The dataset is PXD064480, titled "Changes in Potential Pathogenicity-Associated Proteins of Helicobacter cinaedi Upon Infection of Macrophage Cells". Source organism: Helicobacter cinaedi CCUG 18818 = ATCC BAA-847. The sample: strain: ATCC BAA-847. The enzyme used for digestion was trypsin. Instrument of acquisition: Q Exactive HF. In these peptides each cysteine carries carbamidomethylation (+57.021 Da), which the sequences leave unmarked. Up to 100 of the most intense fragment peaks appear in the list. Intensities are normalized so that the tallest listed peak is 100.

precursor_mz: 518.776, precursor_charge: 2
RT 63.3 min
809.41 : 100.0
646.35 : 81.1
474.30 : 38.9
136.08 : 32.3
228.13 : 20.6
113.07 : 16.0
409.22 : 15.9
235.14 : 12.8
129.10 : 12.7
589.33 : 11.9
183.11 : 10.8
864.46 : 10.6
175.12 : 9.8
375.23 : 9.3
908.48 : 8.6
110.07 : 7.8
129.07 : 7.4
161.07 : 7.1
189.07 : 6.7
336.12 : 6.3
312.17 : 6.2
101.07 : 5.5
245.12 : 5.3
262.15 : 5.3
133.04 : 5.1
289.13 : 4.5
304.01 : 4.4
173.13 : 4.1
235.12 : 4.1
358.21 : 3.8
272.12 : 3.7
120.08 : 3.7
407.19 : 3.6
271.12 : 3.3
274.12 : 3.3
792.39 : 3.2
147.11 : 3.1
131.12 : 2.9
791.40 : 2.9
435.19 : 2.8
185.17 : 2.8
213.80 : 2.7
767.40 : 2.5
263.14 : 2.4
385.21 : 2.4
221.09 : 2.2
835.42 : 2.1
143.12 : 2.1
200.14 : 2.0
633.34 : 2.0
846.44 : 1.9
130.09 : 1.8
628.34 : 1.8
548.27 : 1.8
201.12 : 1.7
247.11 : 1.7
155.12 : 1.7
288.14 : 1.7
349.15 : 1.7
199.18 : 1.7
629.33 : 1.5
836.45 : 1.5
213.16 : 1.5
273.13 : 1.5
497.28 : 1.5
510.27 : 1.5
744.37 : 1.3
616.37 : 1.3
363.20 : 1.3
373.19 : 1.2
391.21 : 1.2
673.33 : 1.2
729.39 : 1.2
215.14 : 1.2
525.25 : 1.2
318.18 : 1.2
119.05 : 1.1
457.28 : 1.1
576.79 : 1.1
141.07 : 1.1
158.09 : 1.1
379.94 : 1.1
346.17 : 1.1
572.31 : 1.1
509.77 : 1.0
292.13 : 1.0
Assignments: y7 at 809.41 | y6 at 646.35 | y4 at 474.30 | imm. Y at 136.08 | b3 at 228.13 | int VY-CO at 235.14 | y5 at 589.33 | int LS-H2O at 183.11 | y1 at 175.12 | y3 at 375.23 | y8 at 908.48 | b2 at 129.07 | int YGD at 336.12 | a2 at 101.07 | y2-NH3 at 245.12 | y2 at 262.15 | int LS-CO at 173.13 | y3-NH3 at 358.21 | int GDV at 272.12 | y7-NH3 at 792.39 | y7-H2O at 791.40 | int VYGD at 435.19 | int VL-CO at 185.17 | int VY at 263.14 | int GDVL at 385.21 | int YG at 221.09 | a3 at 200.14 | y6-H2O at 628.34 | int LS at 201.12 | y6-NH3 at 629.33 | int VL at 213.16 | b4-H2O at 373.19 | y4-NH3 at 457.28 | y1-NH3 at 158.09 | parent-H2O++ at 509.77
Rank 1: GAVYGDVLSR
Estimated confidence: 0.99
Protein: Arginine--tRNA ligase (argS, A0ABN0B8T1)
Location: 126-135
Taxon: Helicobacter cinaedi
Stretches of unproven order: G1-A2